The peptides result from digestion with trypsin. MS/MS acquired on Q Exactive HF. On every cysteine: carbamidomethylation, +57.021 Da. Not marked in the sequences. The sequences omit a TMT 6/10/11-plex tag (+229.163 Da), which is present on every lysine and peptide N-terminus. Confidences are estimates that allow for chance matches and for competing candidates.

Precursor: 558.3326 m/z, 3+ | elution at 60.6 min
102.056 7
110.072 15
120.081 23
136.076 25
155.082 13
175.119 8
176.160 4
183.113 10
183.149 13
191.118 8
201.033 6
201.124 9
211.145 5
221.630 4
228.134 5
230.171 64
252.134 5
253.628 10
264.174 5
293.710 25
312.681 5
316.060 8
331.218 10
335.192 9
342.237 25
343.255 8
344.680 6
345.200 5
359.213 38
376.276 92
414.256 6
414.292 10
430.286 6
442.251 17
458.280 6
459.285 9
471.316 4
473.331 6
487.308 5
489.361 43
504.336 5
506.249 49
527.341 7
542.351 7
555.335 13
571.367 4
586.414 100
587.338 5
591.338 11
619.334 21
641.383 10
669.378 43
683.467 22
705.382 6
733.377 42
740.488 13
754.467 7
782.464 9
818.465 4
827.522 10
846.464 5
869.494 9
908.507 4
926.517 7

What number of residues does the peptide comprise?
Number of residues: 11.

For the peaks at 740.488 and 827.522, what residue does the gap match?
With a residue mass of 87.032, serine (S) matches the gap of 87.034.

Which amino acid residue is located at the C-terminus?
K, that is, lysine.

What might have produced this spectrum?
EM(ox)LNISGPPLK (very high)

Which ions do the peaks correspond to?
376.276 y1
489.361 y2
586.414 y3
293.710 y3²⁺
683.467 y4
342.237 y4²⁺
740.488 y5
827.522 y6
359.213 b1
506.249 b2
619.334 b3
733.377 b4
846.464 b5
442.251 b2-CH4SO
555.335 b3-CH4SO
669.378 b4-CH4SO
782.464 b5-CH4SO
869.494 b6-CH4SO
926.517 b7-CH4SO
331.218 a1
591.338 a3
705.382 a4
818.465 a5
155.082 internal-GP
183.113 internal-IS-H2O
183.149 internal-PL-CO
201.124 internal-IS
211.145 internal-PL
228.134 internal-LN
252.134 internal-GPP
102.056 imm(E)
230.171 cleaved tag

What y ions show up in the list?
y1, y2, y3, y4, y5 and y6.

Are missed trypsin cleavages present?
The peptide contains none.

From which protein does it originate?
Cytosol aminopeptidase (Lap3, Q9CPY7), residues 69 to 79.

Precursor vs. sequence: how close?
A theoretical m/z of 558.3285 puts the error at +7.4 ppm.